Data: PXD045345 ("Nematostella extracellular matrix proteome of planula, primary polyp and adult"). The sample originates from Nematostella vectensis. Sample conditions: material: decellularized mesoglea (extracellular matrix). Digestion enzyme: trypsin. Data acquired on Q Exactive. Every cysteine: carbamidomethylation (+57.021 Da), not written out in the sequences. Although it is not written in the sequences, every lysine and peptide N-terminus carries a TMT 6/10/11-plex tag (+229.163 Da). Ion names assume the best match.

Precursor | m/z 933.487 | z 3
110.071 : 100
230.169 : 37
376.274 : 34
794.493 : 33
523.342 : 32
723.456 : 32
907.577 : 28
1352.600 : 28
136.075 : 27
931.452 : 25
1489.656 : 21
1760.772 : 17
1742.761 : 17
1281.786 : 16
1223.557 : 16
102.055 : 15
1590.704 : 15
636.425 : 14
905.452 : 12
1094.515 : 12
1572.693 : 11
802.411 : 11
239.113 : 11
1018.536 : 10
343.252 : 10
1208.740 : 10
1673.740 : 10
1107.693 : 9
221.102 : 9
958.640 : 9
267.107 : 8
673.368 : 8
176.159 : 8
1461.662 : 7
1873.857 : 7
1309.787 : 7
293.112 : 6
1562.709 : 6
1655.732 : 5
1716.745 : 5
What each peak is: 376.274 [y1] | 523.342 [y2] | 636.425 [y3] | 723.456 [y4] | 794.493 [y5] | 907.577 [y6] | 1107.693 [y8] | 1208.740 [y9] | 1309.787 [y10] | 343.252 [b1] | 673.368 [b5] | 802.411 [b6] | 931.452 [b7] | 1094.515 [b8] | 1223.557 [b9] | 1352.600 [b10] | 1489.656 [b11] | 1590.704 [b12] | 1572.693 [b12-H2O] | 1673.740 [b13-H2O] | 1760.772 [b14-H2O] | 1873.857 [b15-H2O] | 1461.662 [a11] | 1562.709 [a12] | 221.102 [int(HT-H2O)] | 239.113 [int(HT)] | 267.107 [int(EH)] | 293.112 [int(EY)] | 102.055 [immonium E] | 110.071 [immonium H] | 136.075 [immonium Y] | 230.169 [intact tag]
Possible sequences:
1. LGGSEEEYEEHTTSILASLFK - 0.99
Modified residues: only the fixed ones
Molecular formula: C119[13C]8H198N26[15N]2O42
Explained intensity: 88%
Bonds covered: 16 of 20
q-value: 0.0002
Source protein: Beta-catenin-like protein 1 (NEMVEDRAFT_v1g186817, A7S818)
Organism: Nematostella vectensis